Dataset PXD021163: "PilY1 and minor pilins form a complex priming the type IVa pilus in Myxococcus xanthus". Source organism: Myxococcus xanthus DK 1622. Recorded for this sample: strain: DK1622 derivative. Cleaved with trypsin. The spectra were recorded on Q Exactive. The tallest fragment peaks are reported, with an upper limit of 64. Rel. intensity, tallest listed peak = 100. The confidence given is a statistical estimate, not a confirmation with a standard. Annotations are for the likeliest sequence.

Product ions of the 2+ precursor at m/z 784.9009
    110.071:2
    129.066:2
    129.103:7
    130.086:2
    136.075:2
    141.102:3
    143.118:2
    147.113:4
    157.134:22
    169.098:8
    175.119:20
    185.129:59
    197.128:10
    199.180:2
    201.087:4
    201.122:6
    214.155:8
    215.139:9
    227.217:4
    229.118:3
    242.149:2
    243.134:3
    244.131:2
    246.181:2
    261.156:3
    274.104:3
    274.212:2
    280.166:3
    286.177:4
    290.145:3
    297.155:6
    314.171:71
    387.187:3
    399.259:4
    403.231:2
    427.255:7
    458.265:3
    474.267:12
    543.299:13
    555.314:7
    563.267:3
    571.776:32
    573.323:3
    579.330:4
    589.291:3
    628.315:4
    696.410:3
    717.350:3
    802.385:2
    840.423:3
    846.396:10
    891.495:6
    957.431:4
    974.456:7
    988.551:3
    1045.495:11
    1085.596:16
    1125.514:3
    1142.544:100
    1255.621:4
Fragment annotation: y_1 at 175.119 | y_2 at 290.145 | y_3 at 403.231 | y_4 at 474.267 | y_5 at 589.291 | y_6 at 717.350 | y_7 at 846.396 | y_8 at 974.456 | y_9 at 1045.495 | y_10 at 1142.544 | y_10(2+) at 571.776 | y_11 at 1255.621 | y_11(2+) at 628.315 | b_2 at 185.129 | b_3 at 314.171 | b_4 at 427.255 | y_8-17 at 957.431 | y_10-17 at 1125.514 | y_10-17(2+) at 563.267 | a_2 at 157.134 | a_3 at 286.177 | a_4 at 399.259 | internal PA-28 at 141.102 | internal PA at 169.098 | internal AE at 201.087 | internal LD-28 at 201.122 | internal EL-28 at 215.139 | internal LD at 229.118 | internal EL at 243.134 | internal PAQ at 297.155
Leading candidate: LAELPAQEQDALDR
Chance of being right: 99%
PTMs: none | Chemical formula: C66H109N19O25 | Cleavages seen: 12 of 13 | Species: Myxococcus xanthus | Precursor neutral mass: 1567.787 Da